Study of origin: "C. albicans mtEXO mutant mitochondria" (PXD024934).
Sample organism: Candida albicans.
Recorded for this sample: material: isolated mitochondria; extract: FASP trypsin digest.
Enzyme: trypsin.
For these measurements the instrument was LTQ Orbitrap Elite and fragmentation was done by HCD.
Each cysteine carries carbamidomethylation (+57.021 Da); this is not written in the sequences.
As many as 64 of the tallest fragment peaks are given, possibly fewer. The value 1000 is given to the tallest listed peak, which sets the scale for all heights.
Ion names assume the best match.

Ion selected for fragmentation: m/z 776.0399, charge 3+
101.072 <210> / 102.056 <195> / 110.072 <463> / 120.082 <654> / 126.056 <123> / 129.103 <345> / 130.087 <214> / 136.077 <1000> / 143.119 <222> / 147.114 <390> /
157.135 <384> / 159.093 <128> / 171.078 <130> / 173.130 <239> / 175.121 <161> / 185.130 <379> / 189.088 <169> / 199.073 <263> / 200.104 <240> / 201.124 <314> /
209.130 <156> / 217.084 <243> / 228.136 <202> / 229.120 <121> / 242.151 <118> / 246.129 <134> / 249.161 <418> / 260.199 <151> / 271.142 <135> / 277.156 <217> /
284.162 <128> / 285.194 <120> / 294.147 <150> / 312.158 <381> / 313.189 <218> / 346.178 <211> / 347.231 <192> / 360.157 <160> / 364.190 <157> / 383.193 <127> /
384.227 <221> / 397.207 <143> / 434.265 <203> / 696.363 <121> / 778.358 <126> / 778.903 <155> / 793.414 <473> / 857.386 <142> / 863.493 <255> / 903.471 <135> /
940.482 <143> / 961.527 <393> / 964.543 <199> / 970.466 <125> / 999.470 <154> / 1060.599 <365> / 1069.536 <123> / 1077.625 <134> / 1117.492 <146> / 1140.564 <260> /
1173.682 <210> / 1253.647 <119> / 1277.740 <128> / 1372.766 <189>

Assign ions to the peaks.
147.114 → y1 +K
260.199 → y2 +I
347.231 → y3 +S
434.265 → y4 +S
696.363 → y6 +FD
793.414 → y7 +P
397.207 → y7^2
940.482 → y8 +F
1069.536 → y9 +E
1140.564 → y10 +A
1253.647 → y11 +L
217.084 → b2 +ES
129.103 → y1-H2O
130.087 → y1-NH3
199.073 → b2-H2O
312.158 → b3-H2O
383.193 → b4-H2O
102.056 → a1
189.088 → a2
157.135 → int. IA-CO
173.130 → int. SI-CO
185.130 → int. IA
200.104 → int. AQ
201.124 → int. SI
313.189 → int. IAQ
360.157 → int. PFD
101.072 → imm. Q
110.072 → imm. H
120.082 → imm. F
136.077 → imm. Y

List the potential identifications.
#1 ESIAQDYEHLAEFPFDSSIK (0.99)

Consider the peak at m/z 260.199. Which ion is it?
That peak, m/z 260.199, is y2: the last 2 residues (IK), charge 1+.